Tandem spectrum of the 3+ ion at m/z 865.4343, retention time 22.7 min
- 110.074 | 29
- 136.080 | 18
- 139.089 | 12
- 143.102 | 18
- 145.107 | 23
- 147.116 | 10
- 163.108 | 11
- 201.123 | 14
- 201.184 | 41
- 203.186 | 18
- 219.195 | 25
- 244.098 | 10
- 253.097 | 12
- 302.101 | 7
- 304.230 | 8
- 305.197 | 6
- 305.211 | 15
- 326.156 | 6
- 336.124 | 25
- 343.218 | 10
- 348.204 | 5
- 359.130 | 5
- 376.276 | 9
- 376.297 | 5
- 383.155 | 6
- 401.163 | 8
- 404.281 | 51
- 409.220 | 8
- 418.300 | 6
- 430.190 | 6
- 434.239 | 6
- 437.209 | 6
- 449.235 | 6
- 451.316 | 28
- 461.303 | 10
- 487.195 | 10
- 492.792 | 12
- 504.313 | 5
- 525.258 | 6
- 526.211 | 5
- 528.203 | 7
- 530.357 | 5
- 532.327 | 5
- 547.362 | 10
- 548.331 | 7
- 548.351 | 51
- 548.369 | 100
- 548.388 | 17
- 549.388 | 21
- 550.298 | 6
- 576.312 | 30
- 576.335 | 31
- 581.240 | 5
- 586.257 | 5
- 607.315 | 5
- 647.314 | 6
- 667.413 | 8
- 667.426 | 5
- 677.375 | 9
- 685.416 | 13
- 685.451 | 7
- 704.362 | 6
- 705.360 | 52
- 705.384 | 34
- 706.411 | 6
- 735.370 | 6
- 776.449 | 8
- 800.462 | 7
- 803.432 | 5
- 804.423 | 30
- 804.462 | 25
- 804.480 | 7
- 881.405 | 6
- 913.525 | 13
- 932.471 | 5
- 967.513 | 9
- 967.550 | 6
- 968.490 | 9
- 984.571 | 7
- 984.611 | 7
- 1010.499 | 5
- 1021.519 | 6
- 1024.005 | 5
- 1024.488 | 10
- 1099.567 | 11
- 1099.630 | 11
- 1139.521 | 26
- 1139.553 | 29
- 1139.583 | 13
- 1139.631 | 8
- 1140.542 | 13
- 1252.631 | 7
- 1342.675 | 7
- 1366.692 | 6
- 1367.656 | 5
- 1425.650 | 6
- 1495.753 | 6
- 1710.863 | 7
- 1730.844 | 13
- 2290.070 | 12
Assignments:
y1 +K[+304.2054] 451.316
y2 +P 548.369
y3^2 +H 343.218
y4 +D 800.462
y5 +L 913.525
y6 +A 984.571
y6^2 492.792
y9 +N[+0.9840]EN 1342.675
b1 +[+304.2054]-V 404.281
b2 +G 461.303
b3 +D 576.335
b4 +E 705.384
b6 +VY 967.513
b8 +GD 1139.553
b9 +I 1252.631
b10 +N[+0.9840] 1367.656
y2-H2O 530.357
y3-H2O 667.413
y6-NH3 967.550
a3 548.331
a4 677.375
internal GDEV 401.163
imm. H 110.074
cleaved tag 305.211
Plausible peptides: {"[+304.2054]-VGDEVYGDIN[+0.9840]ENALDHPK[+304.2054]": "weak", "[+304.2054]-VGDEVYGDINEN[+0.9840]ALDHPK[+304.2054]": "weak"}
The doubt is over which residue is modified.
Protein: Enoyl reductase (ER) domain-containing protein (Ahy_B06g085054, A0A444YTE4); Organism: Arachis hypogaea; Measured neutral mass: 2593.281 Da

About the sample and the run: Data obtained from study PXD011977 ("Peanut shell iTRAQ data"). Material from Arachis hypogaea was analysed. Conditions of this sample: run type: fraction series; material: shell; extract: high-pH reversed-phase peptide fraction; itraq channels: mixed treatment conditions. Digestion was done with trypsin. Tandem mass spectra were obtained on TripleTOF 5600.